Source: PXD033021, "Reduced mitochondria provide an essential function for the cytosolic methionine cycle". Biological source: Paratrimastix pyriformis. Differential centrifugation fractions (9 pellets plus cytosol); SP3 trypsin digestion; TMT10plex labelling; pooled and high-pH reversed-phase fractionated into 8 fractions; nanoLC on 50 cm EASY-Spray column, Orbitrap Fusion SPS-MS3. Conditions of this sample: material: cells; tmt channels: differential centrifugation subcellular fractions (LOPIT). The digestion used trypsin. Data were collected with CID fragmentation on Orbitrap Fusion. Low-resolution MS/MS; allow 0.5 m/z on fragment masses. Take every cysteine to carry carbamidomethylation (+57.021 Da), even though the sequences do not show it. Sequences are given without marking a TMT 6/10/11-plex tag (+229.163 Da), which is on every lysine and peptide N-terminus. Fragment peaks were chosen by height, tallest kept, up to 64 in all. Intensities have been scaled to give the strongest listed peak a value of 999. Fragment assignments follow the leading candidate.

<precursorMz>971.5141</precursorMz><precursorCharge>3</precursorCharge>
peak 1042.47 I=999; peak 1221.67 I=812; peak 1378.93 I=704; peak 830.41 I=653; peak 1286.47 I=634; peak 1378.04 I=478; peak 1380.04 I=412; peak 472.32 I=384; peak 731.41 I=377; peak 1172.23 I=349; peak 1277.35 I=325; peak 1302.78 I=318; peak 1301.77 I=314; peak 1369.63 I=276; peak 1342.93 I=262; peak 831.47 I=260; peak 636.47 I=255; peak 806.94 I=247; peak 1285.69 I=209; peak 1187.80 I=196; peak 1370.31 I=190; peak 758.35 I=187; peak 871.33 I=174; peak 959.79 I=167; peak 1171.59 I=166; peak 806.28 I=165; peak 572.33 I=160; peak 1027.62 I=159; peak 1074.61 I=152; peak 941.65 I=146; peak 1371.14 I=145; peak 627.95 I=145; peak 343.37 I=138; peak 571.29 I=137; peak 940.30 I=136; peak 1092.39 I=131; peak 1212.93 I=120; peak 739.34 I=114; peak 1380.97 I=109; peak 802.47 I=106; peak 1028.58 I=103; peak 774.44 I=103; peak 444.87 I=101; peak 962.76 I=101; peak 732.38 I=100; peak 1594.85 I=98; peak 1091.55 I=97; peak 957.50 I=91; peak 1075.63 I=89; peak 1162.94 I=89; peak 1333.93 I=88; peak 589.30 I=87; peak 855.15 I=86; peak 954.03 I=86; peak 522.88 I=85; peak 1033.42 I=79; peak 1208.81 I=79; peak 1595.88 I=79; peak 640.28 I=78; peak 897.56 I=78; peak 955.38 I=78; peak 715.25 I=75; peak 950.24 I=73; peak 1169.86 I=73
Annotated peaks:
y5	589.30
y8++ +IGE	444.87
y10++ +GV	522.88
y12++ +QV	636.47
y15++ +PNE	806.28
y19++	1042.47
y20++ +V	1091.55
y21++ +C	1171.59
y23++ +EV	1285.69
b1 +L	343.37
b2 +E	472.32
b4 +VC	731.41
b5 +V	830.41
b7 +PF	1074.61
b8 +L	1187.80
b9 +N	1301.77
b23++	1369.63
y10-NH3	1027.62
y15-NH3	1594.85
b8-H2O	1169.86
a5	802.47
b3 or y5-H2O	571.29
y5-NH3 or y11++	572.33
y7-NH3 or y14++	758.35
b19++ or y21-H2O++	1162.94
b4 isotope	732.38
b5 isotope	831.47
y10-NH3 isotope	1028.58
b7 isotope	1075.63
b9 isotope	1302.78
y15-NH3 isotope	1595.88
Peptide: LEVCVPFLNPNEQVGVIGESGNRR
Estimated probability: 99%
Error: +0.9 ppm; Explained intensity: 49%; Cleavages seen: 13 of 23; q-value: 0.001; Measured neutral mass: 2911.520 Da